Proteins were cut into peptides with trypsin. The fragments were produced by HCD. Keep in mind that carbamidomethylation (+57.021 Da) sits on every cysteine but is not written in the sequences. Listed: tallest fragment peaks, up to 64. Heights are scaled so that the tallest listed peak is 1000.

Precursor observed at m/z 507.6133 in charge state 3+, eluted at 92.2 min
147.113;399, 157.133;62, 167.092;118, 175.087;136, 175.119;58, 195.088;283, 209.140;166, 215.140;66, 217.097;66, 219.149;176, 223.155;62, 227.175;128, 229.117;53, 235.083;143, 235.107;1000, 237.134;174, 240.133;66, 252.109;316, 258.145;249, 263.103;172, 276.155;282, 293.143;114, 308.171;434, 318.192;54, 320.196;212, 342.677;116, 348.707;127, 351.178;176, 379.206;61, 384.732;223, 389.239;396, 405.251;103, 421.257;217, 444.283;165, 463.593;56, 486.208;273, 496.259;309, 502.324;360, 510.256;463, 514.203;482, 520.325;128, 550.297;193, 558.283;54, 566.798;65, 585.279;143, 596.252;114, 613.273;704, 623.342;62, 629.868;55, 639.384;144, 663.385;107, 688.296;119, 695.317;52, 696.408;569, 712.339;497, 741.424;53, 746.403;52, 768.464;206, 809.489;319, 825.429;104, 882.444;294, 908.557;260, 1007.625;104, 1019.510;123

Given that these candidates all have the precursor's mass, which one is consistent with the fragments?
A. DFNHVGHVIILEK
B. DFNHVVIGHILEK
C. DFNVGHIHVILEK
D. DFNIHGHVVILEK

It is B, DFNHVVIGHILEK.

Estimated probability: 99%
Fragment assignments: 147.11 is y1, 167.09 is internal GH-28, 195.09 is internal GH, 209.14 is internal HV-28, 227.18 is internal IL, 235.11 is a2, 237.13 is internal HV, 252.11 is internal NH, 258.15 is y2-18, 263.10 is b2, 276.16 is y2, 308.17 is internal IGH, 320.20 is y5^2+, 348.71 is y6^2+, 351.18 is internal NHV, 389.24 is y3, 405.25 is y7^2+, 421.26 is internal IGHI, 486.21 is a4, 502.32 is y4, 510.26 is b9^2+, 514.20 is b4, 558.28 is b10-17^2+, 566.80 is b10^2+, 585.28 is a5, 596.25 is b5-17, 613.27 is b5, 623.34 is b11^2+, 629.87 is y11^2+, 639.38 is y5, 695.32 is b6-17, 696.41 is y6, 712.34 is b6, 809.49 is y7, 825.43 is b7, 882.44 is b8, 908.56 is y8, 1007.63 is y9, 1019.51 is b9